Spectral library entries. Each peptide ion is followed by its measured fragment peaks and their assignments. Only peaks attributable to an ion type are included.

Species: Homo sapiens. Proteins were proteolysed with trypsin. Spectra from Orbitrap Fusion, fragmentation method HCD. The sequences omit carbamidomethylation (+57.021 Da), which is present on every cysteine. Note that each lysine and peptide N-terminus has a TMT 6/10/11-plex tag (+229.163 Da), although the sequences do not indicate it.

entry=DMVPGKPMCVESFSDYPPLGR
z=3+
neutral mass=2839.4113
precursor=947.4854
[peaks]
136.075: 95 [immonium Y] | 175.118: 117 [y1]
230.170: 577 [tag ion] | 345.197: 257 [b1]
448.242: 79 [a2] | 476.238: 331 [b2]
522.304: 148 [y5-17] | 539.330: 284 [y5]
543.823: 302 [b6(2+)] | 547.312: 196 [a3]
575.305: 424 [b3] | 702.393: 999 [y6]
737.884: 96 [b9(2+)] | 851.939: 137 [b11(2+)]
895.456: 98 [b12(2+)] | 904.454: 91 [y8]
1051.517: 66 [y9] | 1070.023: 478 [b15(2+)]
1070.521: 753 [b15(2+) 13C] | 1133.562: 557 [y18(2+)]
1138.547: 178 [y10] | 1151.548: 122 [b16(2+)]
1248.617: 69 [b18(2+)] | 1267.591: 86 [y11]
1526.682: 99 [y13] | 1754.796: 276 [y15]
//
Posterior probability: 90%

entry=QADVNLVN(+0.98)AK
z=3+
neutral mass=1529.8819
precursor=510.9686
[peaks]
214.119: 25 [VN internal] | 230.170: 135 [tag ion]
331.207: 14 [y4(2+)] | 358.229: 47 [b1]
376.275: 346 [y1] | 429.266: 59 [b2]
447.313: 373 [y2] | 544.292: 399 [b3]
544.328: 34 [y3-18] | 562.340: 922 [y3]
643.360: 313 [b4] | 661.409: 208 [y4]
729.411: 76 [a5] | 757.404: 999 [b5]
842.494: 61 [a6] | 870.489: 265 [b6]
//
Posterior probability: 99%

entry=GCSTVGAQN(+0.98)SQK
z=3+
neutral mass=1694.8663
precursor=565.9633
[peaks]
101.071: 163 [immonium Q] | 157.097: 27 [VG internal]
200.103: 56 [AQ internal] | 230.170: 168 [tag ion]
244.157: 59 [y2-17(2+)] | 252.670: 50 [y2(2+)]
257.124: 47 [GAQ internal] | 313.114: 52 [QN(+0.98)S-18 internal]
331.124: 37 [QN(+0.98)S internal] | 376.275: 455 [y1]
408.724: 218 [y5-18(2+)] | 417.729: 73 [y5(2+)]
447.222: 97 [b2] | 487.307: 125 [y2-17]
504.334: 388 [y2] | 516.243: 43 [b3-18]
534.254: 106 [b3] | 591.366: 380 [y3]
607.307: 115 [a4] | 617.292: 303 [b4-18]
635.302: 779 [b4] | 688.382: 76 [y4-18]
689.369: 77 [y4-17] | 706.393: 999 [y4]
716.359: 60 [b5-18] | 734.371: 429 [b5]
791.392: 793 [b6] | 816.441: 58 [y5-18]
817.427: 242 [y5-17] | 834.445: 295 [y5]
862.429: 410 [b7] | 905.490: 31 [y6]
944.498: 36 [y7-18] | 945.493: 40 [y7-18 13C]
962.507: 99 [y7] | 990.489: 123 [b8]
//
Posterior probability: 99%

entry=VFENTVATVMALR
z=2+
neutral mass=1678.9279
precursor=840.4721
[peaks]
175.119: 514 [y1] | 230.170: 946 [tag ion]
301.243: 487 [a1] | 329.238: 691 [b1]
476.307: 224 [b2] | 589.346: 120 [y5]
605.352: 268 [b3] | 690.393: 117 [y6]
719.394: 108 [b4] | 761.434: 179 [y7]
820.441: 315 [b5] | 831.467: 273 [p-18(2+)]
831.965: 441 [p-17(2+)] | 919.503: 195 [b6]
943.544: 147 [y9-18] | 961.549: 180 [y9]
990.544: 205 [b7] | 1073.581: 213 [b8-18]
1075.593: 435 [y10] | 1091.593: 229 [b8]
1190.669: 138 [b9] | 1204.628: 308 [y11]
1321.699: 112 [b10] | 1351.702: 999 [y12]
1392.733: 131 [b11]
//
Posterior probability: 99%

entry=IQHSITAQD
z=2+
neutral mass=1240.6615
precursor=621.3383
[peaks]
101.071: 86 [immonium Q] | 110.071: 134 [immonium H]
134.044: 36 [y1] | 145.097: 67 [TA-28 internal]
173.092: 105 [TA internal] | 200.103: 143 [AQ internal]
230.170: 107 [tag ion] | 244.093: 307 [y2-18]
245.077: 290 [y2-17] | 262.103: 303 [y2]
301.150: 45 [TAQ internal] | 316.114: 77 [y3-17]
333.140: 58 [y3] | 339.200: 493 [b4-18(2+)]
343.254: 79 [b1] | 348.205: 987 [b4(2+)]
395.742: 246 [b5-18(2+)] | 404.747: 205 [b5(2+)]
417.160: 42 [y4-17] | 446.266: 999 [b6-18(2+)]
455.271: 319 [b6(2+)] | 471.313: 289 [b2]
481.784: 278 [b7-18(2+)] | 490.790: 219 [b7(2+)]
554.820: 100 [b8(2+)] | 580.377: 72 [a3]
608.372: 327 [b3] | 612.825: 103 [p-17(2+)]
667.408: 57 [a4] | 677.394: 108 [b4-18]
695.404: 526 [b4] | 780.493: 87 [a5]
790.478: 113 [b5-18] | 808.488: 301 [b5]
881.538: 41 [a6] | 891.523: 108 [b6-18]
909.536: 206 [b6] | 952.579: 41 [a7]
962.565: 98 [b7-18] | 980.572: 194 [b7]
//
Posterior probability: 99%

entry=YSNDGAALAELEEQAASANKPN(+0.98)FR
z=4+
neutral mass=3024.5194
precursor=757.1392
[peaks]
175.119: 54 [y1] | 185.128: 74 [AL internal]
201.087: 90 [AE internal] | 215.138: 47 [EL-28 internal]
230.170: 91 [tag ion] | 243.133: 43 [EL internal]
314.170: 73 [LAE internal] | 322.187: 663 [y2]
372.176: 54 [ELE internal] | 393.232: 52 [b1]
419.200: 250 [y3-18] | 534.265: 98 [y4]
538.806: 53 [y7(2+)] | 582.324: 95 [y8(2+)]
594.306: 45 [b3] | 617.842: 163 [y9(2+)]
653.361: 184 [y10(2+)] | 708.876: 81 [y11-17(2+)]
709.334: 64 [b4] | 717.389: 146 [y11(2+)]
766.357: 304 [b5] | 773.400: 59 [y12-17(2+)]
781.911: 268 [y12(2+)] | 809.397: 46 [a6]
837.393: 484 [b6] | 837.924: 57 [y13-17(2+)]
846.432: 346 [y13(2+)] | 880.439: 63 [a7]
894.465: 40 [y14-17(2+)] | 902.974: 283 [y14(2+)]
908.430: 999 [b7] | 958.984: 65 [y15-17(2+)]
967.494: 235 [y15(2+)] | 994.007: 39 [y16-18(2+)]
1003.015: 377 [y16(2+)] | 1021.516: 195 [b8]
1059.556: 99 [y17(2+)] | 1092.555: 113 [b9]
1163.636: 65 [y8] | 1221.596: 160 [b10]
1234.663: 49 [y9]
//
Posterior probability: 99%